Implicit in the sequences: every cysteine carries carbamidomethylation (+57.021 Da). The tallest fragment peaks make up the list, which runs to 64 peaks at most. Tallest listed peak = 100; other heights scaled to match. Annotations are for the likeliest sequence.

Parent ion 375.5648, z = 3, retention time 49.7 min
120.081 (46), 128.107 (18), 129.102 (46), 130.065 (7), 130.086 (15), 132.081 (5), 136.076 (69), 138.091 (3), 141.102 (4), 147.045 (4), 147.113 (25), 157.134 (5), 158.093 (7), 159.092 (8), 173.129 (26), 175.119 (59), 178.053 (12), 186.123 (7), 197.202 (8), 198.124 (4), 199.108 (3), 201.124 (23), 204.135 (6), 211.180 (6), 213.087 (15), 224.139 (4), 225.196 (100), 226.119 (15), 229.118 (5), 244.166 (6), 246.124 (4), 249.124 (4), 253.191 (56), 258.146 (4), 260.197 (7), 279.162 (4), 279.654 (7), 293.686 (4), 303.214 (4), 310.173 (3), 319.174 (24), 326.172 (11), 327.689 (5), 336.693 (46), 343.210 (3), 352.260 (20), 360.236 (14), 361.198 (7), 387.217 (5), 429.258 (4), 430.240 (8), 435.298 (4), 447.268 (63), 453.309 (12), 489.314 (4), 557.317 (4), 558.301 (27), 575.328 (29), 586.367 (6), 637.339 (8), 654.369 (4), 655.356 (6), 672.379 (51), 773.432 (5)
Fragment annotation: 158.093 (y1-NH3) | 173.129 (internal VT-CO) | 175.119 (y1) | 186.123 (internal GK) | 198.124 (internal PQ-CO) | 199.108 (internal TP) | 201.124 (internal VT) | 224.139 (y4++) | 225.196 (a2) | 226.119 (internal PQ) | 253.191 (b2) | 279.162 (y5-H2O++) | 279.654 (y5-NH3++) | 303.214 (y2) | 327.689 (y6-H2O++) | 336.693 (y6++) | 343.210 (y3-NH3) | 352.260 (b3) | 360.236 (y3) | 387.217 (y7++) | 429.258 (y4-H2O) | 430.240 (y4-NH3) | 435.298 (b4-H2O) | 447.268 (y4) | 453.309 (b4) | 557.317 (y5-H2O) | 558.301 (y5-NH3) | 575.328 (y5) | 654.369 (y6-H2O) | 655.356 (y6-NH3) | 672.379 (y6) | 773.432 (y7)
Leading candidate: (+26.02)-IIVTPQSGKR - 90%
Calculated mass: 1123.6713 Da
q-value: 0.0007

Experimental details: The proteins underwent trypsin digestion. Mass spectrometer: Q Exactive. Fragmentation method: HCD.